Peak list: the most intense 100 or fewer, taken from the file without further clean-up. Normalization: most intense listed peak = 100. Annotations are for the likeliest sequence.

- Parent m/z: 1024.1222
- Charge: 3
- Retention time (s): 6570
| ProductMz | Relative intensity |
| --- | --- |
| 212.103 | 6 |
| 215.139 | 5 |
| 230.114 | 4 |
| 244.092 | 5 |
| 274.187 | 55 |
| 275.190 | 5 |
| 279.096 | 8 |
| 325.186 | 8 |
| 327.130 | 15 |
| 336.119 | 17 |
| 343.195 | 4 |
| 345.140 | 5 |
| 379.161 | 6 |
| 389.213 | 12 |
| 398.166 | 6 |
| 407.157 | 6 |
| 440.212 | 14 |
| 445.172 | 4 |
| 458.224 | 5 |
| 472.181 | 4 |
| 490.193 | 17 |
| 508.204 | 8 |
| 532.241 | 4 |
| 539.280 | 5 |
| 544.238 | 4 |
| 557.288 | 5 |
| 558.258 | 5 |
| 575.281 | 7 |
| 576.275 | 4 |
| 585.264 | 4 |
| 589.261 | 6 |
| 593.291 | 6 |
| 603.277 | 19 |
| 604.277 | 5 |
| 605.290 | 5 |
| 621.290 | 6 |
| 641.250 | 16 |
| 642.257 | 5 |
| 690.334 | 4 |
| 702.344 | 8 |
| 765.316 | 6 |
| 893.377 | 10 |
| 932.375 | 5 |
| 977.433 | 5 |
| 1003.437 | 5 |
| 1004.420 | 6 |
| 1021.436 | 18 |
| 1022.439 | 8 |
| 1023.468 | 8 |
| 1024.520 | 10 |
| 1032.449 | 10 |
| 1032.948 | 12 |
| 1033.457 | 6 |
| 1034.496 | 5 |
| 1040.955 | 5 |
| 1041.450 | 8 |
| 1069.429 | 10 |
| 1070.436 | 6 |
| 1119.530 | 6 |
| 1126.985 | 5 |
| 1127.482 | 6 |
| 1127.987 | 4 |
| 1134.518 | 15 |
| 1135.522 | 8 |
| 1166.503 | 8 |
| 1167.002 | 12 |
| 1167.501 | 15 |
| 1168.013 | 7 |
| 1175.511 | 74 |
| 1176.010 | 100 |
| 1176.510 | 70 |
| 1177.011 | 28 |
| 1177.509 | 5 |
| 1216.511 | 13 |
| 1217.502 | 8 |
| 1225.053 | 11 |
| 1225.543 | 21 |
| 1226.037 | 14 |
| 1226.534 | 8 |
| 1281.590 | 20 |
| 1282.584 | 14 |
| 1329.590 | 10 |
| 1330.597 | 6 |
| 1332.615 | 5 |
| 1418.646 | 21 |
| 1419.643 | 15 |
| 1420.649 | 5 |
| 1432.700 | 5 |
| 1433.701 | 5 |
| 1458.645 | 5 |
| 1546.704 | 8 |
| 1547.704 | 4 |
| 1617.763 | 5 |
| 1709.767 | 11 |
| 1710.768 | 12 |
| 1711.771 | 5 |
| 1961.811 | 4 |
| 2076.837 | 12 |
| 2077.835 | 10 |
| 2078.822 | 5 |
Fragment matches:
- y2+, 274.19
- y3+, 389.21
- y5+, 605.29
- y6+, 765.32
- y7+, 893.38
- y8+, 1021.44
- y9+, 1134.52
- y10+, 1281.59
- y11+, 1418.65
- y12+, 1546.70
- y13+, 1709.77
- y17++, 1040.96
- y19++, 1126.99
- y20++, 1175.51
- y21++, 1225.05
- b2+, 279.10
- b3+, 336.12
- b4+, 407.16
- b5+, 508.20
- b6+, 621.29
- y17-NH3++, 1032.45
- y20-H2O++, 1166.50
- b5-H2O+, 490.19
- b6-H2O+, 603.28
- b7-H2O+, 702.34
- a4+, 379.16
- a6+, 593.29
- GAT-H2O internal, 212.10
- TI internal, 215.14
- GAT internal, 230.11
- DQ internal, 244.09
- GATI internal, 343.20
- DGAT internal, 345.14
- PGDQ internal, 398.17
- y2+ M+1, 275.19
- b6-H2O+ M+1, 604.28
- y8+ M+1, 1022.44
- y17-NH3++ M+1, 1032.95
- y17-NH3++ M+2, 1033.46
- y17++ M+1, 1041.45
- y19++ M+1, 1127.48
- y19++ M+2, 1127.99
- y9+ M+1, 1135.52
- y20-H2O++ M+1, 1167.00
- y20-H2O++ M+2, 1167.50
- y20++ M+1, 1176.01
- y20++ M+2, 1176.51
- y20++ M+3, 1177.01
- y10+ M+1, 1282.58
- y11+ M+1, 1419.64
- y11+ M+2, 1420.65
- y12+ M+1, 1547.70
- y13+ M+1, 1710.77
- y13+ M+2, 1711.77
Potential peptides:
  YDGATIVPGDQGADYQHFIQQC[+57.0215]TDDVR selected as M+1 (0.90)
Mods: carbamidomethylation on C22
Formula: C131H193N37O47S
Calculated monoisotopic mass: 3068.3570 Da
Intensity explained: 70%
Backbone bonds with an ion: 19 of 26
Protein: Coactosin-like protein (Cotl1, Q9CQI6)
Location: 31-57
Observed mass: 3069.345 Da (M+1 peak)

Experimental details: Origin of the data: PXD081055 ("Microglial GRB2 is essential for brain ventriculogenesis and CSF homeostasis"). Source species: Mus musculus. Experimental condition: material: whole brain; genotype: microglia-specific Grb2 knockout (Cx3cr1-Cre Grb2 fl/fl); health: hydrocephalus. Protein cleavage by trypsin. Acquisition details: instrument Q Exactive Plus, fragmentation HCD.